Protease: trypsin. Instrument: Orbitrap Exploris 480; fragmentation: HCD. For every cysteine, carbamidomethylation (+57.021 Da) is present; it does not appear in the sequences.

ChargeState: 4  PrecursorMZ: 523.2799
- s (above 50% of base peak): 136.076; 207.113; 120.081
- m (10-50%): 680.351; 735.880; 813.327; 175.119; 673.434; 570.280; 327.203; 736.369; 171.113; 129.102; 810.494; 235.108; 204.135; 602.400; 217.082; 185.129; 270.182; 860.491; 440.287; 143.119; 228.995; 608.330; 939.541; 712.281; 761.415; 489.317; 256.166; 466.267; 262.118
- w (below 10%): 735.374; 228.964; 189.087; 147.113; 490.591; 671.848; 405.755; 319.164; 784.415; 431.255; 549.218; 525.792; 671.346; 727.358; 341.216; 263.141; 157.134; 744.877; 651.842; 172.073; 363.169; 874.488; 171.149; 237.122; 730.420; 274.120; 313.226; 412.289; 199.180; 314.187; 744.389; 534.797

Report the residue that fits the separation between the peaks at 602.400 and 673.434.
The separation is 71.034, consistent with alanine (A) at residue mass 71.037.

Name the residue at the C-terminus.
The residue is arginine (R).

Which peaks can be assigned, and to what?
175.119 [y1 +R] | 489.317 [y4 +SVK] | 602.400 [y5 +L] | 673.434 [y6 +A] | 810.494 [y7 +H] | 405.755 [y7²⁺] | 939.541 [y8 +E] | 534.797 [y9²⁺ +E] | 608.330 [y10²⁺ +F] | 651.842 [y11²⁺ +S] | 680.351 [y12²⁺ +G] | 744.389 [y13²⁺ +Q] | 171.113 [b2 +IG] | 270.182 [b3 +V] | 440.287 [b5 +VA] | 525.792 [y9-H2O²⁺] | 671.346 [y12-H2O²⁺] | 671.848 [y12-NH3²⁺] | 735.374 [y13-H2O²⁺] | 735.880 [y13-NH3²⁺] | 143.119 [a2] | 157.134 [internal-AL-CO] | 185.129 [internal-AL] | 207.113 [internal-AY-CO] | 235.108 [internal-AY] | 256.166 [internal-GVV] | 327.203 [internal-GVVA] | 363.169 [internal-AYQ] | 120.081 [Imm-F] | 136.076 [Imm-Y]

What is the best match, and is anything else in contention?
IGVVAYQGSFEEHALSVKR, 99%

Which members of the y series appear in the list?
y1, y4, y5, y6, y7, y8, y9, y10, y11, y12 and y13.